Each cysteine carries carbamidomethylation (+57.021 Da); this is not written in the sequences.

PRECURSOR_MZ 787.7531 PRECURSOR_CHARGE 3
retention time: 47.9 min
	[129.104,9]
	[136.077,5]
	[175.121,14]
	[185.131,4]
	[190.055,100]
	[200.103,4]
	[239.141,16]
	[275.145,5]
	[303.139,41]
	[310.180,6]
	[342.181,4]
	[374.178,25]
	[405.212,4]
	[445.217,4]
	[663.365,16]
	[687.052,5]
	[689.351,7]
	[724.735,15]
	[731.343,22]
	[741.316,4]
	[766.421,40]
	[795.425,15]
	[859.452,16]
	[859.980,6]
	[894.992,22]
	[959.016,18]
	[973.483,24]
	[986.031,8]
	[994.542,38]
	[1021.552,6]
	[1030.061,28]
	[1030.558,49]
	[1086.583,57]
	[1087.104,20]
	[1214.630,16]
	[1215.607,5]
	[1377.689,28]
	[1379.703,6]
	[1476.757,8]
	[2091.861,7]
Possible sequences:
1) (+42.01)-M(+15.99)IAAQAKLVYQLNKYYTER (high, 99%)
PTMs: acetylation on the N-terminus and oxidation on M1
Elemental formula: C107H169N27O31S
Error: +7.5 ppm
Matched intensity: 81%
Taxon: Homo sapiens
Measured neutral mass: 2360.237 Da
Fragment ions:
	[129.104,9] ?
	[136.077,5] imm Y
	[175.121,14] y1
	[185.131,4] IA internal
	[190.055,100] b1
	[200.103,4] AQ internal
	[239.141,16] b2-CH4SO
	[275.145,5] a2
	[303.139,41] b2
	[310.180,6] b3-CH4SO
	[342.181,4] AAQA internal
	[374.178,25] b3
	[405.212,4] y3
	[445.217,4] b4
	[663.365,16] y16³⁺
	[687.052,5] ?
	[689.351,7] y10²⁺
	[724.735,15] y18³⁺
	[731.343,22] y5
	[741.316,4] ?
	[766.421,40] precursor-CH4SO³⁺
	[795.425,15] y12²⁺
	[859.452,16] ?
	[859.980,6] ?
	[894.992,22] y14²⁺
	[959.016,18] y15²⁺
	[973.483,24] y7
	[986.031,8] y16-NH3²⁺
	[994.542,38] y16²⁺
	[1021.552,6] y17-NH3²⁺
	[1030.061,28] y17²⁺
	[1030.558,49] y17²⁺+i
	[1086.583,57] ?
	[1087.104,20] ?
	[1214.630,16] y9
	[1215.607,5] ?
	[1377.689,28] y10
	[1379.703,6] ?
	[1476.757,8] y11
	[2091.861,7] ?

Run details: The sample under study is from Homo sapiens. The sample was digested using trypsin. Fragmentation: HCD.